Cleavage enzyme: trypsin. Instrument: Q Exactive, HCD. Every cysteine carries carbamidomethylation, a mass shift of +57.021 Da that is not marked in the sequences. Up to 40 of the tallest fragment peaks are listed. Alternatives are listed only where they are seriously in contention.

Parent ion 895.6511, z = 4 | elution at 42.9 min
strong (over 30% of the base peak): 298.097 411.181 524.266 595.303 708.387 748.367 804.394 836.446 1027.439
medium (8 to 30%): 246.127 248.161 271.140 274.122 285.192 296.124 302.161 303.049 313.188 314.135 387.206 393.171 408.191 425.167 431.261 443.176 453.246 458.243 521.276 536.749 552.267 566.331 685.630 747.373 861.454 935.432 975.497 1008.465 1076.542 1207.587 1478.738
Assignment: HCILAIQPDTEFTPPELDASSFHMGPELCTK and a calcium ion in place of two protons (+37.947 Da), position not fixed by the fragments
Match confidence: 40%
Also possible: something unlisted (60%)
Peak annotations: 246.127 -> internal-CI-CO, 248.161 -> y2, 274.122 -> internal-CI, 296.124 -> internal-PDT-H2O, 298.097 -> b2, 313.188 -> internal-AIQ, 314.135 -> internal-PDT, 387.206 -> internal-CIL, 393.171 -> b3-H2O, 408.191 -> y3, 411.181 -> b3, 443.176 -> internal-PDTE, 458.243 -> b8-H2O^2, 521.276 -> y4, 524.266 -> b4, 536.749 -> y9^2, 595.303 -> b5, 708.387 -> b6, 747.373 -> y6, 804.394 -> y7, 836.446 -> b7, 935.432 -> y8, 1027.439 -> y18^2